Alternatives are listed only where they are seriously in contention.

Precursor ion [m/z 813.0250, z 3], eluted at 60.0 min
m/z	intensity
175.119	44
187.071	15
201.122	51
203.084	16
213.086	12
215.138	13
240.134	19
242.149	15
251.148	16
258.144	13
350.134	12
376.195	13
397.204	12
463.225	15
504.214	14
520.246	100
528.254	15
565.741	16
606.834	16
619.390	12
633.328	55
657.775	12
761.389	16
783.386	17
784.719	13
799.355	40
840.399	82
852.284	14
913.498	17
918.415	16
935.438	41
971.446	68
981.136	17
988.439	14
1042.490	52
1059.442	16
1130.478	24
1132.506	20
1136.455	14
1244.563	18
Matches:
#1 EGYC(pam)FTEVLQNM(ox)C(pam)QIGSSNR [0.90]
Modifications: propionamide on C4, oxidation on M12 and propionamide on C13
Formula: C100H157N29O36S3
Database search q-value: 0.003
Taxon: Homo sapiens
Precursor neutral mass: 2436.053 Da
Explained peaks:
175.119	y1+
187.071	b2+
240.134	int(IGS-H2O)
258.144	int(IGS)
350.134	b3+
376.195	y3+
463.225	y4+
520.246	y5+
633.328	y6+
761.389	y7+
918.415	y8-NH3+
935.438	y8+

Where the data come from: Sample from Homo sapiens. Recorded for this sample: material: brain tissue, Brodmann area 39; extract: sarkosyl-insoluble fraction; clinical group: progressive supranuclear palsy. The digest was prepared with trypsin. Instrument: Q Exactive HF, HCD.